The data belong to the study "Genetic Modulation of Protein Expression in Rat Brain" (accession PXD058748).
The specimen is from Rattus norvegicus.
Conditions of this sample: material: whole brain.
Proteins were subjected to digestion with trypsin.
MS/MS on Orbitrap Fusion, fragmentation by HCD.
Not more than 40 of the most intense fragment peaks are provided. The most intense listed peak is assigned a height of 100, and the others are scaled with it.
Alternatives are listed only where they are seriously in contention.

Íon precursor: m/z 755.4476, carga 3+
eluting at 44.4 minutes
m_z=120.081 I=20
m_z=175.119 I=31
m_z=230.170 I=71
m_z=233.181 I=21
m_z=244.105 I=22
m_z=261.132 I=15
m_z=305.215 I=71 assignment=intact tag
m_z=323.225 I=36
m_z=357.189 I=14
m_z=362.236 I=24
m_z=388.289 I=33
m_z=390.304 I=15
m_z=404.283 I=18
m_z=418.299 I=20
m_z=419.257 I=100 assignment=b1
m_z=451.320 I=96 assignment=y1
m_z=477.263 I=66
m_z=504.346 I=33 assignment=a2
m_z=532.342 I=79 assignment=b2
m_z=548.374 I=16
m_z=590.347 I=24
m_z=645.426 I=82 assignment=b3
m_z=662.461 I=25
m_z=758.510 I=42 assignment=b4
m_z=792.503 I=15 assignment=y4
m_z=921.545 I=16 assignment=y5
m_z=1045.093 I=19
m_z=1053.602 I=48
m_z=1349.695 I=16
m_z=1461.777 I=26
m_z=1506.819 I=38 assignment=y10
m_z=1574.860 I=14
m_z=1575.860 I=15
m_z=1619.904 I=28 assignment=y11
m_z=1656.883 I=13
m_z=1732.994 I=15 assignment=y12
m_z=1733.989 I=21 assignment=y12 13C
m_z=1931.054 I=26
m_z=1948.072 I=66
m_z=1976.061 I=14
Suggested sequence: [TMTpro]-NILLTNEQLENARK[TMTpro] (confidence 99%)
Modifications: a TMTpro tag on the N-terminus and a TMTpro tag on K14
Formula: C86[13C]14H172N24[15N]4O30
Monoisotopic mass: 2263.3145 Da
Precursor error: +2.8 ppm
Matched intensity: 47%
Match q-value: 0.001
Taxon: Rattus norvegicus
Observed mass: 2263.321 Da
Residues whose order the peaks leave open: T5-L9, N11-R13